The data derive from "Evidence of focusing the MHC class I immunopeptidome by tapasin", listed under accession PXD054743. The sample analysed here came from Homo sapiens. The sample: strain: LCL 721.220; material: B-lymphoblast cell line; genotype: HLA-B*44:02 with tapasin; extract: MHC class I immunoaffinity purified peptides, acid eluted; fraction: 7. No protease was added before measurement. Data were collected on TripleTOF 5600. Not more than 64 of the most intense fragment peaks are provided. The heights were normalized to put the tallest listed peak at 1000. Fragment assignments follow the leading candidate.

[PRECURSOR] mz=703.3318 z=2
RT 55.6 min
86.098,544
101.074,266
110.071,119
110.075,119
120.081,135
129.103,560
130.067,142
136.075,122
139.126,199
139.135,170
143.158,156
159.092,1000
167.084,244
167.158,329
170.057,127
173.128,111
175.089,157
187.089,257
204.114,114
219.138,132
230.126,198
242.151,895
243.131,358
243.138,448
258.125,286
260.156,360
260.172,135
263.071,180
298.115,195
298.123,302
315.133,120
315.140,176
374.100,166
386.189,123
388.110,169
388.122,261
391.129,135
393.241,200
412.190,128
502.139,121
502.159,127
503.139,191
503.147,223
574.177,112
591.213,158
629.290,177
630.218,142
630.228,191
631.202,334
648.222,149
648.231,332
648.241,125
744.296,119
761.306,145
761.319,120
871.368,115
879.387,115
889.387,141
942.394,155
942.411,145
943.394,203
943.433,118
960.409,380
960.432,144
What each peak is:
ion	m/z
y2	260.156
b5	591.213
b6	648.231
b7	761.319
b8	889.387
b9	960.409
y2-H2O	242.151
y2-NH3	243.131
b3-NH3	388.122
b4-H2O	502.159
b4-NH3	503.147
b5-NH3	574.177
b6-H2O	630.218
b6-NH3	631.202
b7-NH3	744.296
b8-H2O	871.368
b9-H2O	942.394
b9-NH3	943.394
internal M[Oxidation]DAG	391.129
Imm-L/I	86.098
Imm-W	159.092
Proposed peptide: QEM[Oxidation]DAGLQAWQL - 99%
Chemical formula: C60H92N16O21S; Theoretical neutral mass: 1404.6344 Da; Intensity explained: 44%; Source protein: Large ribosomal subunit protein mL52 (MRPL52, Q86TS9); Location: 82-93; Residues the ladder does not order: Q1-A5, Q11-L12